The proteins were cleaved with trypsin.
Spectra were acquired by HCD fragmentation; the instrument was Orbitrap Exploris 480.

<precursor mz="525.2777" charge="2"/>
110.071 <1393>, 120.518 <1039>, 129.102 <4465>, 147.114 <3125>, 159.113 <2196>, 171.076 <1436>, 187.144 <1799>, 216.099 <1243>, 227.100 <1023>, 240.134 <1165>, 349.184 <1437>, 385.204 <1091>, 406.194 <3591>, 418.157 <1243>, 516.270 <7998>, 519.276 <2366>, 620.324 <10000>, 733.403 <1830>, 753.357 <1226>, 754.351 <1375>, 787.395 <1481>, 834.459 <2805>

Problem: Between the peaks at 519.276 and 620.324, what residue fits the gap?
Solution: Gap: 101.048 | Match: threonine (T) | Residue mass: 101.048

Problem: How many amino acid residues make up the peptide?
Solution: Number of residues: 10.

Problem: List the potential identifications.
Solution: QSTITISGDK (prob. 0.99)

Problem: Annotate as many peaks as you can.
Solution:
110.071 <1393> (unknown), 120.518 <1039> (unknown), 129.102 <4465> (y1-H2O+), 147.114 <3125> (y1+), 159.113 <2196> (unknown), 171.076 <1436> (unknown), 187.144 <1799> (unknown), 216.099 <1243> (b2+), 227.100 <1023> (unknown), 240.134 <1165> (unknown), 349.184 <1437> (unknown), 385.204 <1091> (unknown), 406.194 <3591> (y4+), 418.157 <1243> (unknown), 516.270 <7998> (p-H2O++), 519.276 <2366> (y5+), 620.324 <10000> (y6+), 733.403 <1830> (y7+), 753.357 <1226> (unknown), 754.351 <1375> (unknown), 787.395 <1481> (unknown), 834.459 <2805> (y8+)

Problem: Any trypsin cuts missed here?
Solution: No site was missed.

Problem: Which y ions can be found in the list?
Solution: y1, y4, y5, y6, y7 and y8.

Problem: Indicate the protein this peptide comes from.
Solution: Phosphatidylinositol-glycan-specific phospholipase D (Gpld1, O70362), residues 629 to 638.